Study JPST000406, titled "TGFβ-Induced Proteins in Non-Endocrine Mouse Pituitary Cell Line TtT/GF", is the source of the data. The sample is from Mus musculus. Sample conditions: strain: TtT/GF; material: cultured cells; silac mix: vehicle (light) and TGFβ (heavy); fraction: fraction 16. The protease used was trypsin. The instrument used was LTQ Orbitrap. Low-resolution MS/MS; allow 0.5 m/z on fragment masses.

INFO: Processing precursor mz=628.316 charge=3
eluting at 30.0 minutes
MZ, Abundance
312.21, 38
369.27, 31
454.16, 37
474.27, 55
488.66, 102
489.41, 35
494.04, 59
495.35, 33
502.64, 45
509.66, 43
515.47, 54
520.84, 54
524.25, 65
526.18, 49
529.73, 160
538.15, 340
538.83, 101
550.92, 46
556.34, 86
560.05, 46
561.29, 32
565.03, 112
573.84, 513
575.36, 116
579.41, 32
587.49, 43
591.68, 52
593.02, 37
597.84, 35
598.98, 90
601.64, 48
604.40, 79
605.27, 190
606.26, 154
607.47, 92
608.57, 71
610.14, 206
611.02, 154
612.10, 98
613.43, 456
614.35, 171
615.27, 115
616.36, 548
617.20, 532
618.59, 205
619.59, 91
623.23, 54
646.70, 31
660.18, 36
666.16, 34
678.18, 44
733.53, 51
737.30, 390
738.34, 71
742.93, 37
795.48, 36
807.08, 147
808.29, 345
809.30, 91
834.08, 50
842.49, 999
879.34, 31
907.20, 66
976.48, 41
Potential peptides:
#1 AQAEQQHNPAANPTMIR[Label:13C(6)] (firm)
Mods: a heavy SILAC label on R17 | Chemical formula: C71[13C]6H125N27O26S | Calculated mass: 1881.9211 Da | Intensity explained: 44% | Cleavages seen: 8 of 16 | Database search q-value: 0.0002 | Source protein: CCR4-NOT transcription complex subunit 1 (Cnot1, Q6ZQ08) | Measured neutral mass: 1881.926 Da | Order not shown by the fragments: A1-Q2, E4-N8, P9-A10, T14-M15, I16-R17
Peak labels: y4 (526.18), y5 +P (623.23), y6 +N (737.30), y7 +A (808.29), y9 +PA (976.48), y9++ (488.66), y14++ (807.08), y15++ +A (842.49), b8++ (454.16), b10++ +PA (538.15), b11++ +A (573.84), b15++ (795.48), b11-H2O++ (565.03), b10-NH3++ or b10-H2O++ (529.73), y5-H2O or y11-H2O++ (605.27), y6 M+1 (738.34), y7 M+1 (809.30)